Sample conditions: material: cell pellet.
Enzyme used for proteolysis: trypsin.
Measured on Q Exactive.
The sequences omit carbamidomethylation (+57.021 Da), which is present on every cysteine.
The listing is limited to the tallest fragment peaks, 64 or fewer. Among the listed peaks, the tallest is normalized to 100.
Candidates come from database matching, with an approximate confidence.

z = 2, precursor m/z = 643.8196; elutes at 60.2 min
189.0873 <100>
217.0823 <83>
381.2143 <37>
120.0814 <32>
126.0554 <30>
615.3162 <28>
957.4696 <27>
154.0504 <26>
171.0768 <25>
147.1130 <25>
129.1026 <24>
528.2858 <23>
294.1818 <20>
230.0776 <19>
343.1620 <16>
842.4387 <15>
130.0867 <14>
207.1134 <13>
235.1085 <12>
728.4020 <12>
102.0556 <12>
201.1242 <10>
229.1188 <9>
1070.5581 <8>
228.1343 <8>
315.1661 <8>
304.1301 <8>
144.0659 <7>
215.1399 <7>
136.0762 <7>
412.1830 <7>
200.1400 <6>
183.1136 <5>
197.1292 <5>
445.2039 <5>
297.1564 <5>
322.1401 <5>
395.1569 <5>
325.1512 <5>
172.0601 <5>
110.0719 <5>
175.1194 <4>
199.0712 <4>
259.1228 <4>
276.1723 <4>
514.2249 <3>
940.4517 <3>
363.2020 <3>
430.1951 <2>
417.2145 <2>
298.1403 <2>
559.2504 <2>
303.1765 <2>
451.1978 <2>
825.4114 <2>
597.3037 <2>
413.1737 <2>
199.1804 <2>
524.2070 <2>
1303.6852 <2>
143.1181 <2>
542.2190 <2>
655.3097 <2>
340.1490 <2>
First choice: SELDNLSFSFK
Match confidence: secure, 99%
Theoretical neutral mass: 1285.6190 Da; Matched intensity: 78%; Bonds covered: 9 of 10; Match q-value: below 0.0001; Order not fixed by the main ion series: S1-E2
Annotated peaks:
189.0873 <100> a2+
217.0823 <83> b2+
381.2143 <37> y3+
120.0814 <32> immonium F
126.0554 <30> none
615.3162 <28> y5+
957.4696 <27> y8+
154.0504 <26> none
171.0768 <25> none
147.1130 <25> y1+
129.1026 <24> y1-H2O+
528.2858 <23> y4+
294.1818 <20> y2+
230.0776 <19> DN internal
343.1620 <16> LDN internal
842.4387 <15> y7+
130.0867 <14> y1-NH3+
207.1134 <13> SF-CO internal
235.1085 <12> SF internal
728.4020 <12> y6+
102.0556 <12> immonium E
201.1242 <10> LS internal
229.1188 <9> LD internal
1070.5581 <8> y9+
228.1343 <8> NL internal
315.1661 <8> NLS internal
304.1301 <8> SFS-H2O internal
144.0659 <7> none
215.1399 <7> none
136.0762 <7> none
412.1830 <7> none
200.1400 <6> NL-CO internal
183.1136 <5> LS-H2O internal
197.1292 <5> none
445.2039 <5> none
297.1564 <5> NLS-H2O internal
322.1401 <5> SFS internal
395.1569 <5> none
325.1512 <5> none
172.0601 <5> none
110.0719 <5> none
175.1194 <4> none
199.0712 <4> b2-H2O+
259.1228 <4> none
276.1723 <4> y2-H2O+
514.2249 <3> none
940.4517 <3> y8-NH3+
363.2020 <3> y3-H2O+
430.1951 <2> DNLS internal
417.2145 <2> none
298.1403 <2> none
559.2504 <2> none
303.1765 <2> none
451.1978 <2> none
825.4114 <2> y7-NH3+
597.3037 <2> y5-H2O+
413.1737 <2> none
199.1804 <2> none
524.2070 <2> none
1303.6852 <2> none
143.1181 <2> none
542.2190 <2> none
655.3097 <2> none
340.1490 <2> none